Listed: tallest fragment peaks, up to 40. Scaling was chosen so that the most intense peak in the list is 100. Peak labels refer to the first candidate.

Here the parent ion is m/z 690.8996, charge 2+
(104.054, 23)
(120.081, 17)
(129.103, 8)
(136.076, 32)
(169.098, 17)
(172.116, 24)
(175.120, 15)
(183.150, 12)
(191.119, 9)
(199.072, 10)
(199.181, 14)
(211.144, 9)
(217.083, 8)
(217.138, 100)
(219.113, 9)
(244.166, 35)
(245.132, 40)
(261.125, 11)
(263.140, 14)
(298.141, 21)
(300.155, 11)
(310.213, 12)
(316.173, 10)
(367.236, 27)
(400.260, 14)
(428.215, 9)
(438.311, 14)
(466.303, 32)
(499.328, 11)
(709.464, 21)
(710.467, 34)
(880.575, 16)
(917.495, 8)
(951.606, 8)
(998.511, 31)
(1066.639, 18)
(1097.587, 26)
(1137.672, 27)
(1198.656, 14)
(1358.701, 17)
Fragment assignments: 217.14 is a2, 245.13 is b2, 244.17 is y2, 466.30 is int(PIVGV), 367.24 is int(PIVG), 104.05 is imm. M, 709.46 is y7, 400.26 is y4, 310.21 is int(PIV), 300.16 is int(LAD), 499.33 is y5, 316.17 is b3, 129.10 is y1-H2O
Rank 1: MLADAGLPIVGVPK - strong, 90%
Formula: C63H109N15O17S
Calculated monoisotopic mass: 1379.7847 Da
Precursor error: -0.0 ppm
Explained intensity: 44%
Bonds covered: 6 of 13
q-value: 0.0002
Protein: ATP-dependent 6-phosphofructokinase (pfp, A0ABY3YYY4)
Residues: 111-124
Taxon: Streptomyces rimosus
Measured neutral mass: 1379.785 Da

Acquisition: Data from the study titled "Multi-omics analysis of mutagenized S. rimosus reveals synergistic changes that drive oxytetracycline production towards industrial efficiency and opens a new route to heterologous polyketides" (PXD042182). Sample from Streptomyces rimosus subsp. rimosus. Recorded for this sample: material: cells. Peptides were generated by digestion with trypsin. The instrument used was Q Exactive HF. Multiply charged fragments may be listed at their singly charged m/z, since the data were charge-deconvoluted.